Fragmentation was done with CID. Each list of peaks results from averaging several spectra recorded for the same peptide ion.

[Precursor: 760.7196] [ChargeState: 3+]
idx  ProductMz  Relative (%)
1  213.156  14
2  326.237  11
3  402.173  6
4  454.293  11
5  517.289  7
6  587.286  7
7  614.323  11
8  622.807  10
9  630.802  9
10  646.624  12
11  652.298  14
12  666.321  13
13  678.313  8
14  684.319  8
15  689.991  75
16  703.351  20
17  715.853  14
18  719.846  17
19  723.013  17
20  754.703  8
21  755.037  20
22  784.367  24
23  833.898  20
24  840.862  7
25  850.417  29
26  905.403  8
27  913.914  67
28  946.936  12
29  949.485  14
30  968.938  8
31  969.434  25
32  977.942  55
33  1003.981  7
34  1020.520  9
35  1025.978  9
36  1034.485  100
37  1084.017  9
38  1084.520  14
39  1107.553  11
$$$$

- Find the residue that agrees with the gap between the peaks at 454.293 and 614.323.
  For a gap of 160.030, the match is cysteine (C) with carbamidomethylation, with residue mass 160.031.

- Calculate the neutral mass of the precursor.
  That works out to 2279.137 Da: (m/z − 1.00728) × 3.

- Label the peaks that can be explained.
  y4 = 517.289, y6 = 703.351, y7 = 850.417, y8 = 949.485, y9 = 1020.520, y10 = 1107.553, y11++ = 622.807, y13++ = 719.846, y14++ = 784.367, y15++ = 833.898, y16++ = 913.914, y17++ = 977.942, y17+++ = 652.298, y18++ = 1034.485, y18+++ = 689.991, y19++ = 1084.017, y19+++ = 723.013, b2 = 213.156, b3 = 326.237, b4 = 454.293, b5 = 614.323, b10++ = 587.286, b11++ = 630.802, b12++ = 666.321, b13++ = 715.853, b17++ = 946.936, y16-NH3++ = 905.403, y17-H2O++ = 968.938, y17-NH3++ = 969.434, y18-NH3++ = 1025.978, precursor-H2O+++ = 754.703, precursor-NH3+++ = 755.037, internal-LQC[+57.0215] = 402.173, y19++ iso1 = 1084.520

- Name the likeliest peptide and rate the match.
  LVLQC[+57.0215]VEGHHSAVFGEELQK (prob. 0.99)